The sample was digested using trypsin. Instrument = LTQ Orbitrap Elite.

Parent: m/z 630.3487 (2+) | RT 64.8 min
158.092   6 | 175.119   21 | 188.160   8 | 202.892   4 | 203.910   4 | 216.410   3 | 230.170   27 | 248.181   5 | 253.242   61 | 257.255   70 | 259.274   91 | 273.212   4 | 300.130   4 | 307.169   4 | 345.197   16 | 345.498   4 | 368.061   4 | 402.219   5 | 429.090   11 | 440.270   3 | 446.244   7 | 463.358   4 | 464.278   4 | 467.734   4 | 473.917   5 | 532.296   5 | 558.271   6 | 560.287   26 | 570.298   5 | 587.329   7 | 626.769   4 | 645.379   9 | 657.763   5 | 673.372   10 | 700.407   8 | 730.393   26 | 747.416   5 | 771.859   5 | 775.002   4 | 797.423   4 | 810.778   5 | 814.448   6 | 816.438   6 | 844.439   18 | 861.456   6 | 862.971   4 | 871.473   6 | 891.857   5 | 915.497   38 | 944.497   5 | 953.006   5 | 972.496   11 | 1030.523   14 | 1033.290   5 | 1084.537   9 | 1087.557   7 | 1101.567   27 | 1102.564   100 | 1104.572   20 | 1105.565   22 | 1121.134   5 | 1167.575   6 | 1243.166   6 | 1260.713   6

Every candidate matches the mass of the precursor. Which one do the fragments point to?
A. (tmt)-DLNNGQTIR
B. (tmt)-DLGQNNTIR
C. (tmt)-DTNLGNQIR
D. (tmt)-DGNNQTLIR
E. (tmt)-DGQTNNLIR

Candidate C.

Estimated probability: 0.99
Annotation: 158.092 = y1-NH3+; 175.119 = y1+; 230.170 = whole tag; 300.130 = int GNQ; 345.197 = b1+; 446.244 = b2+; 532.296 = a3+; 560.287 = b3+; 570.298 = y5-NH3+; 587.329 = y5+; 645.379 = a4+; 673.372 = b4+; 700.407 = y6+; 730.393 = b5+; 797.423 = y7-NH3+; 814.448 = y7+; 816.438 = a6+; 844.439 = b6+; 915.497 = y8+; 944.497 = a7+; 972.496 = b7+